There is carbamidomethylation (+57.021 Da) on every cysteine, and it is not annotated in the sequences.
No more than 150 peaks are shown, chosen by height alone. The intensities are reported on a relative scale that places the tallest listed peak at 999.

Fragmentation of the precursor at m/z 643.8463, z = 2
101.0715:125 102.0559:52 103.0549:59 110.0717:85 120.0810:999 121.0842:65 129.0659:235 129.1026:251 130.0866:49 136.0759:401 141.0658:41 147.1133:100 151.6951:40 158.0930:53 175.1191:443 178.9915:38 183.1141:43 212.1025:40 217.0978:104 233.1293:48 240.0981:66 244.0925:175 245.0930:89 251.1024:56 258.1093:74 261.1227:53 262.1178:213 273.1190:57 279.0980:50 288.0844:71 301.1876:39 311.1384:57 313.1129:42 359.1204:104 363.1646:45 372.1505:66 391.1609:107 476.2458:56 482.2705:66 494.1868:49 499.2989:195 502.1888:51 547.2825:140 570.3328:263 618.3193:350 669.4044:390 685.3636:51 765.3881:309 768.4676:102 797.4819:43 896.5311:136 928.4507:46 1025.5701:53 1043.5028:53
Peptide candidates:
- FNEQVVAPLNR (confident, 99%)
Mods: none
Chemical formula: C57H91N17O17
Precursor error: +0.1 ppm
Matched intensity: 54%
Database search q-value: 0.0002
Protein match: 3-methylmercaptopropionyl-CoA dehydrogenase (H16_A0816, Q0KDF8)
Taxon: Cupriavidus necator
Precursor neutral mass: 1285.678 Da
Order not shown by the fragments: F1-N2, P8-N10
Assignments: 120.0810 is imm(F), 175.1191 is y1, 669.4044 is y6, 570.3328 is y5, 262.1178 is b2, 499.2989 is y4, 244.0925 is internal NE, 896.5311 is y8, 101.0715 is imm(Q), 391.1609 is b3, 768.4676 is y7, 258.1093 is internal EQ, 240.0981 is internal EQ-H2O, 372.1505 is internal NEQ, 482.2705 is y4-NH3, 121.0842 is imm(F) isotope, 1025.5701 is y9, 158.0930 is y1-NH3, 102.0559 is imm(E), 502.1888 is b4-NH3, 363.1646 is a3

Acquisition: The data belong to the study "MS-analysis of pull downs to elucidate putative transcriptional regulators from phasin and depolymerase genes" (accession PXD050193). Species: Cupriavidus necator H16. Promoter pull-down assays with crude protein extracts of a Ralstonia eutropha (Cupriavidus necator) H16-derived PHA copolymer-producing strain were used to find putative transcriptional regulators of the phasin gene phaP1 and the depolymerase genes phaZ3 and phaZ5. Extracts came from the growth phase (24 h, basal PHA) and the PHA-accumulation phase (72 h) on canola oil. Sample details: strain: Re2058/pCB113 (derived from H16); material: promoter pull-down eluate from crude protein extract; medium: mineral salts medium with canola oil and urea; treatment: promoter DNA pull-down. The proteins had been digested by trypsin. Measured on Q Exactive HF. Fragment peaks have been charge-reduced to 1+ wherever their charge could be determined.